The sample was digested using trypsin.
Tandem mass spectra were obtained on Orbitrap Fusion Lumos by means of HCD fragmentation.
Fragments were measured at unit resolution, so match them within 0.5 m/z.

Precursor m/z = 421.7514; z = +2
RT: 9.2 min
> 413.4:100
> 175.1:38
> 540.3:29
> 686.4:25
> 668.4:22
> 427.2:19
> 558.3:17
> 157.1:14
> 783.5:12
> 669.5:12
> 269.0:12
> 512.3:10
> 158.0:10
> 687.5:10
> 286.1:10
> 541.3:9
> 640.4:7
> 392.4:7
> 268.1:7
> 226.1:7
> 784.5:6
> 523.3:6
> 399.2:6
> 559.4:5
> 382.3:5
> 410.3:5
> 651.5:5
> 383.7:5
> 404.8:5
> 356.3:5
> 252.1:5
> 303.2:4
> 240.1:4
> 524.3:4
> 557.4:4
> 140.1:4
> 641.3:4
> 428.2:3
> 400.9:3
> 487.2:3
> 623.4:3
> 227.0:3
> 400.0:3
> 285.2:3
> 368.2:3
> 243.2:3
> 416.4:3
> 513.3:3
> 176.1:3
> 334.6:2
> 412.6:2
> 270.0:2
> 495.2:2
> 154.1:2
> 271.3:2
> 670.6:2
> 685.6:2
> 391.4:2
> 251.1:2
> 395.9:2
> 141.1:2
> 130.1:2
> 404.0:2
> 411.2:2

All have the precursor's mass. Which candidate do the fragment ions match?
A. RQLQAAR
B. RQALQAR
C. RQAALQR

C
For the b and y ions, the match counts are 6 for A, 8 for B and 12 for C.

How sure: confident, 99%
Matched peaks: y1 at 175.1, y2 at 303.2, y3 at 416.4, y4 at 487.2, y5 at 558.3, y6 at 686.4, b3 at 356.3, b4 at 427.2, b5 at 540.3, b6 at 668.4, y1-H2O at 157.1, y2-NH3 at 286.1, b2-NH3 at 268.1, b4-NH3 at 410.3, b5-NH3 at 523.3, a5 at 512.3, a6 at 640.4, b4-NH3 iso1 at 411.2, b4 iso1 at 428.2, y5 iso1 at 559.4, b6 iso1 at 669.5, y6 iso1 at 687.5